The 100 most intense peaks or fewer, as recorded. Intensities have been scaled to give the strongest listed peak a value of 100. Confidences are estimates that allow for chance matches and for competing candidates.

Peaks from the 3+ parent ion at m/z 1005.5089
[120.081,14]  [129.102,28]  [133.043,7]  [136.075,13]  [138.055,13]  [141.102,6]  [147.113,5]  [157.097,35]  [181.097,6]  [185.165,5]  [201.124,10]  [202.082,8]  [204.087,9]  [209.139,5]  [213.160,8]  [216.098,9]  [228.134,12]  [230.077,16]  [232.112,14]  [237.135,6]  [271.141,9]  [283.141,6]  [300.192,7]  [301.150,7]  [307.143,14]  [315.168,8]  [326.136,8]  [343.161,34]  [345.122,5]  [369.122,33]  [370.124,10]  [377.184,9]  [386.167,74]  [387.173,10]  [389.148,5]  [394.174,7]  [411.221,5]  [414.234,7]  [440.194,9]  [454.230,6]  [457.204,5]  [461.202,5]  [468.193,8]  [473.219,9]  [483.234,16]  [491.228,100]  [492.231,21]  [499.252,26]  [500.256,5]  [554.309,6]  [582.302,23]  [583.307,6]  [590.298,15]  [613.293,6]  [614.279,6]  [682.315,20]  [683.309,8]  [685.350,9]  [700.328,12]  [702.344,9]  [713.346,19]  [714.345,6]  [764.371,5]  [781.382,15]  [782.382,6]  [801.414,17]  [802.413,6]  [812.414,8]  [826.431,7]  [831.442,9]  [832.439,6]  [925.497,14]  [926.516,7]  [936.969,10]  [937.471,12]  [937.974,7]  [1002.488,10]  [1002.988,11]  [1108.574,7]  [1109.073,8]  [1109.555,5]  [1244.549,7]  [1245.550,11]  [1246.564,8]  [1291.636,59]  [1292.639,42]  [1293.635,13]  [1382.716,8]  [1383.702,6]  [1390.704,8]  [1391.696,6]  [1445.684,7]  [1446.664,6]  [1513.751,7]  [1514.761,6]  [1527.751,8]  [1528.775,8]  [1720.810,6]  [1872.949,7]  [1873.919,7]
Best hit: (carb)-LNDLNSVLVMPTFHVPFTDLQVPSC(cam)K
Conf.: high
Modified residues: carbamylation on the N-terminus and carbamidomethylation on C25; Explained intensity: 69%; Bond coverage: 18 of 25; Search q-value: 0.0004; Protein match: Apolipoprotein B-100 (APOB, P04114); Organism: Homo sapiens; Order not fixed by the main ion series: L8-V9, P11-F13, P16-D19, L20-Q21
Peak assignments:
- 491.228: y4
- 386.167: b3
- 1291.636: y11
- 1292.639: y11 isotope
- 157.097: b1
- 343.161: internal NDL
- 129.102: a1
- 499.252: b4
- 582.302: internal PTFHV
- 492.231: y4 isotope
- 682.315: b6-H2O
- 230.077: internal ND
- 483.234: internal PTFH
- 781.382: b7-H2O
- 590.298: y5
- 120.081: F immonium
- 307.143: y2
- 1293.635: y11 2nd isotope
- 700.328: b6
- 937.471: y16 2+ isotope
- 228.134: internal LN
- 1002.988: y17 2+ isotope
- 936.969: y16 2+
- 1002.488: y17 2+
- 387.173: b3 isotope
- 702.344: internal PFTDLQ
- 473.219: y4-H2O
- 831.442: y7
- 271.141: b2
- 1109.073: y19 2+ isotope
- 315.168: internal LNS
- 213.160: internal VL
- 1390.704: y12
- 1527.751: y13
- 202.082: internal NS
- 1872.949: y16
- 414.234: internal LNSV
- 133.043: C(cam) immonium
- 1108.574: y19 2+
- 300.192: internal SVL
- 937.974: y16 2+ 2nd isotope
- 394.174: y3
- 301.150: internal NSV
- 782.382: b7-H2O isotope
- 237.135: internal HV
- 613.293: b5
- 1391.696: y12 isotope
- 583.307: internal PTFHV isotope
- 283.141: internal NSV-H2O
- 832.439: y7 isotope
- 461.202: internal PFTD
- 209.139: internal HV-CO
- 345.122: internal PSC(cam)
- 457.204: internal NDLN
- 500.256: b4 isotope
- 185.165: internal VL-CO
- 147.113: y1

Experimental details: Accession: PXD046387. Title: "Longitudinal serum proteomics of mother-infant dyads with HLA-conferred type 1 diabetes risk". The sample under study is from Homo sapiens. The proteins were cleaved with trypsin. The fragmentation method was HCD, and the measurements were made on Q Exactive HF.